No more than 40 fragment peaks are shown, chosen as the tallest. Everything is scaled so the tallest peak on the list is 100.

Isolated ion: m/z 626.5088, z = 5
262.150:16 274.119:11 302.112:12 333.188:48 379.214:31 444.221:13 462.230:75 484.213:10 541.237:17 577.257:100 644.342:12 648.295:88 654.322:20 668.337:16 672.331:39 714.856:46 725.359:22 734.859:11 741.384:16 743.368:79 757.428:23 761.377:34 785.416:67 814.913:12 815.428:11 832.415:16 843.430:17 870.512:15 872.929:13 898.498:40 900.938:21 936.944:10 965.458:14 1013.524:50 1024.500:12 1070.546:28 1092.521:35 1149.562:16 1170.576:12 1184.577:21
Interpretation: GELRDTILDWED[+57.0215]SLPDRDLALADEASR (confidence 0.35) or GELRDTILDWEDSLPDRD[+57.0215]LALADEASR (confidence 0.20) or GELRDTILDWEDSLPD[+57.0215]RDLALADEASR (confidence 0.20)
Precursor neutral mass: 3127.508 Da
Fragment matches (best match): y(5) 577.257; y(6) 648.295; y(7)-H2O 743.368; y(4) 462.230; b(7) 785.416; b(9) 1013.524; y(3) 333.188; y(13)++ 714.856; b(8) 898.498; b(6) 672.331; b(18)++ 1092.521; y(7) 761.377; b(20)++ 1184.577; y(16)++ 900.938; b(6)-H2O 654.322; y(2) 262.150; int. PDRDLA 668.337; y(8) 832.415; y(17)++ 965.458; y(4)-H2O 444.221; y(15)++ 814.913; int. DW 302.112; y(26)+++ 1024.500; int. DW-CO 274.119; int. PDRD 484.213

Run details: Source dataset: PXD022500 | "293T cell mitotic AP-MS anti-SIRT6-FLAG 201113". Sample from Homo sapiens. Conditions of this sample: strain: HEK293T; material: cells; treatment: paclitaxel (mitotic arrest); time: mitosis; medium: DMEM with 10% fetal bovine serum; extract: anti-FLAG immunoprecipitation, in-gel digest. The peptides result from digestion with trypsin. Run on Q Exactive HF, fragmented with HCD.